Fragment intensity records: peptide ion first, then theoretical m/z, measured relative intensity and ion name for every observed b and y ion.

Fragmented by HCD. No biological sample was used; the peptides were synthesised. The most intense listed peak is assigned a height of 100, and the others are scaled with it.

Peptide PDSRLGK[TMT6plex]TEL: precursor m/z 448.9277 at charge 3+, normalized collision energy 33
132.102 5 y(1)
213.087 4 b(2)
228.614 1 b(4)²⁺
492.295 5 b(7)²⁺
523.332 1 y(7)²⁺
542.819 4 b(8)²⁺
566.848 52 y(8)²⁺
607.341 10 b(9)²⁺
624.361 100 y(9)²⁺
776.472 2 y(5)
889.556 2 y(6)

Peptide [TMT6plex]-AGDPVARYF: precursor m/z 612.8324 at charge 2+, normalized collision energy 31
301.207 4 b(1)
329.150 4 y(2)
448.761 15 b(7)²⁺
473.256 100 b(3)
530.293 4 b(8)²⁺
570.308 4 b(4)
669.377 9 b(5)
740.414 4 b(6)
752.409 93 y(6)
924.457 2 y(8)

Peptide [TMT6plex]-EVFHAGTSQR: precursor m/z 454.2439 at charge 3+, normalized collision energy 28
175.119 8 y(1)
303.178 1 y(2)
359.213 5 b(1)
371.708 76 b(4)²⁺
378.691 21 y(7)²⁺
390.210 6 y(3)
407.226 23 b(5)²⁺
435.737 9 b(6)²⁺
452.225 2 y(8)²⁺
458.281 27 b(2)
486.261 2 b(7)²⁺
491.257 8 y(4)
501.759 2 y(9)²⁺
548.279 69 y(5)
593.806 3 b(9)²⁺
605.350 100 b(3)
619.316 80 y(6)
742.409 2 b(4)
756.375 7 y(7)

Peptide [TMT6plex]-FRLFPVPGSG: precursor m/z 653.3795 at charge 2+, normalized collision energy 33
163.071 6 y(2)
220.093 2 y(3)
317.146 100 y(4)
377.239 2 b(1)
416.214 1 y(5)
445.776 20 b(5)²⁺
495.310 50 b(6)²⁺
513.267 2 y(6)
533.340 3 b(2)
543.837 13 b(7)²⁺
572.347 19 b(8)²⁺
615.863 14 b(9)²⁺
646.424 3 b(3)
660.335 2 y(7)
793.492 7 b(4)
890.545 2 b(5)
989.613 58 b(6)
1143.688 2 b(8)

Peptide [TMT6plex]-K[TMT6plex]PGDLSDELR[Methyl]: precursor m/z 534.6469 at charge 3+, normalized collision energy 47
189.135 100 y(1)
294.218 16 b(1)²⁺
302.219 76 y(2)
342.744 1 b(2)²⁺
371.255 2 b(3)²⁺
428.768 78 b(4)²⁺
431.261 38 y(3)
485.310 7 b(5)²⁺
528.826 7 b(6)²⁺
546.288 4 y(4)
586.340 35 b(7)²⁺
587.428 10 b(1)
633.320 7 y(5)
650.861 3 b(8)²⁺
746.404 20 y(6)
856.529 2 b(4)
861.431 2 y(7)
918.453 5 y(8)
1015.505 22 y(9)
1171.672 1 b(7)

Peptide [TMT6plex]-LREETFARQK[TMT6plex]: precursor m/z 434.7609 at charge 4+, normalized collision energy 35
250.181 28 b(2)²⁺
252.671 3 y(2)²⁺
314.703 15 b(3)²⁺
330.721 5 y(3)²⁺
343.254 28 b(1)
366.240 49 y(4)²⁺
376.276 87 y(1)
379.224 46 b(4)²⁺
411.570 51 b(8)³⁺
429.748 46 b(5)²⁺
439.774 77 y(5)²⁺
454.256 8 b(9)³⁺
465.263 8 y(9)³⁺
490.298 100 y(6)²⁺
503.282 90 b(6)²⁺
504.334 54 y(2)
538.801 46 b(7)²⁺
554.819 33 y(7)²⁺
616.851 13 b(8)²⁺
619.341 26 y(8)²⁺
680.880 5 b(9)²⁺

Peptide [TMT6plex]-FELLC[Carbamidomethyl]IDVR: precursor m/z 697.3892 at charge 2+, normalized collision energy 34
175.119 9 y(1)
274.187 100 y(2)
377.239 5 b(1)
389.214 1 y(3)
506.281 9 b(2)
619.365 9 b(3)
662.329 2 y(5)
732.449 10 b(4)
775.413 1 y(6)
888.497 3 y(7)
892.480 7 b(5)
1005.564 3 b(6)
1017.540 2 y(8)
1120.591 38 b(7)
1219.659 2 b(8)

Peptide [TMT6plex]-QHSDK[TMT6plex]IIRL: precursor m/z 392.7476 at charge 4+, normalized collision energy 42
132.102 2 y(1)
248.147 13 b(2)²⁺
288.203 23 y(2)
291.664 6 b(3)²⁺
349.177 12 b(4)²⁺
352.206 2 b(5)³⁺
358.229 100 b(1)
401.287 25 y(3)
436.318 12 y(5)²⁺
493.832 6 y(6)²⁺
495.288 8 b(2)
514.371 10 y(4)
527.806 4 b(5)²⁺
537.348 12 y(7)²⁺
697.347 4 b(4)

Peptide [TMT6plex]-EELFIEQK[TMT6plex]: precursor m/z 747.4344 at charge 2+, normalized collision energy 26
359.213 63 b(1)
376.276 57 y(1)
488.255 100 b(2)
504.334 95 y(2)
601.339 86 b(3)
633.377 86 y(3)
746.461 76 y(4)
748.408 91 b(4)
861.492 72 b(5)
893.529 92 y(5)
990.535 99 b(6)
1006.613 75 y(6)
1118.593 44 b(7)
1135.656 48 y(7)

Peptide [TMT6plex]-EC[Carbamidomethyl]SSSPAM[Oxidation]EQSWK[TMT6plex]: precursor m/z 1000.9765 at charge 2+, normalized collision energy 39
359.213 68 b(1)
376.276 100 y(1)
519.243 47 b(2)
562.355 59 y(2)
606.275 36 b(3)
649.387 56 y(3)
693.307 48 b(4)
777.446 38 y(4)
780.340 82 b(5)
877.392 4 b(6)
906.488 23 y(5)
948.429 36 b(7)
1095.465 3 b(8)
1224.507 4 b(9)

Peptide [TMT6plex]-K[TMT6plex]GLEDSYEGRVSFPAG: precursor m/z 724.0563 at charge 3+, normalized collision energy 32
244.129 53 y(3)
294.218 7 b(1)²⁺
322.728 8 b(2)²⁺
379.270 13 b(3)²⁺
391.198 5 y(4)
443.792 22 b(4)²⁺
501.305 100 b(5)²⁺
544.821 22 b(6)²⁺
587.428 5 b(1)
626.353 15 b(7)²⁺
690.874 31 b(8)²⁺
719.385 7 b(9)²⁺
790.421 18 y(8)
797.435 5 b(10)²⁺
890.486 17 b(12)²⁺
919.463 8 y(9)
964.020 18 b(13)²⁺
1001.603 4 b(5)
1082.526 6 y(10)
1169.559 31 y(11)
1284.585 8 y(12)
1583.734 4 y(15)